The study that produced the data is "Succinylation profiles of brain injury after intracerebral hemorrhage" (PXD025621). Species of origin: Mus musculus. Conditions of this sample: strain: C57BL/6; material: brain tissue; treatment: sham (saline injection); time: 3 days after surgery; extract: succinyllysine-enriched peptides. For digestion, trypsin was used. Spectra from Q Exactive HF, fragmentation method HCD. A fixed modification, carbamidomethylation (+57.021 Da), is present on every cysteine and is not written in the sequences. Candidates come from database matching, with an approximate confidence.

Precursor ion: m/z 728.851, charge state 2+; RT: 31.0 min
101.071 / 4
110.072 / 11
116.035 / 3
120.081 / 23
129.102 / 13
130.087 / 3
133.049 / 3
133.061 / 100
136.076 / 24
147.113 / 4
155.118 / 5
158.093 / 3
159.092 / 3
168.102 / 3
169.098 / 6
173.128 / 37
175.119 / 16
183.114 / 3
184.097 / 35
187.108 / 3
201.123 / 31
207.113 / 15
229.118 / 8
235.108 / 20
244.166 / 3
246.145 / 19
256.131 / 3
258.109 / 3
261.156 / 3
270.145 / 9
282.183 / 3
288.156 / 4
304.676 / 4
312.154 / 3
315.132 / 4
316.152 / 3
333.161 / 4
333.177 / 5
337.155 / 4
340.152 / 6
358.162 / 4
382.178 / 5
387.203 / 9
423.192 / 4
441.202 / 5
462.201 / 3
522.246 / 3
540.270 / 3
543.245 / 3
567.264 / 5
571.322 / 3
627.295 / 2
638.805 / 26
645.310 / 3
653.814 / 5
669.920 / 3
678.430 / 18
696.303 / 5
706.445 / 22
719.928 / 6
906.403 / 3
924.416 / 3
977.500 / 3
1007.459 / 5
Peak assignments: 101.071 is immonium Q | 116.035 is y1-NH3 | 120.081 is immonium F | 133.061 is y1 | 136.076 is immonium Y | 169.098 is internal-VS-H2O | 173.128 is internal-TV-CO | 183.114 is internal-TV-H2O | 187.108 is internal-VS | 201.123 is internal-TV | 207.113 is a2 | 229.118 is y2-NH3 | 235.108 is b2 | 246.145 is y2 | 258.109 is internal-QE | 270.145 is internal-TVS-H2O | 288.156 is internal-TVS | 315.132 is internal-GQE | 316.152 is y3-NH3 | 333.177 is y3 | 340.152 is internal-EK(succ)-H2O | 358.162 is internal-EK(succ) | 382.178 is b3 | 462.201 is internal-FGQE | 543.245 is internal-GQEK(succ) | 567.264 is b5 | 638.805 is y11-NH3^2 | 653.814 is b11-H2O^2 | 696.303 is b6 | 906.403 is b7-H2O | 924.416 is b7 | 1007.459 is b8-H2O
Possible identities:
1. YAFGQEK(succ)TVSLN	highly likely
Modified residues: succinylation on K7 | Molecular formula: C65H97N15O23 | Monoisotopic mass: 1455.6882 Da | Explained intensity: 65% | Bond coverage: 8 of 11 | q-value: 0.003 | Protein match: NADH dehydrogenase [ubiquinone] 1 alpha subcomplex subunit 2 (Ndufa2, Q9CQ75) | Cleavage: one end was not made by the enzyme | Residues the ladder does not order: Y1-A2, G4-Q5, T8-V9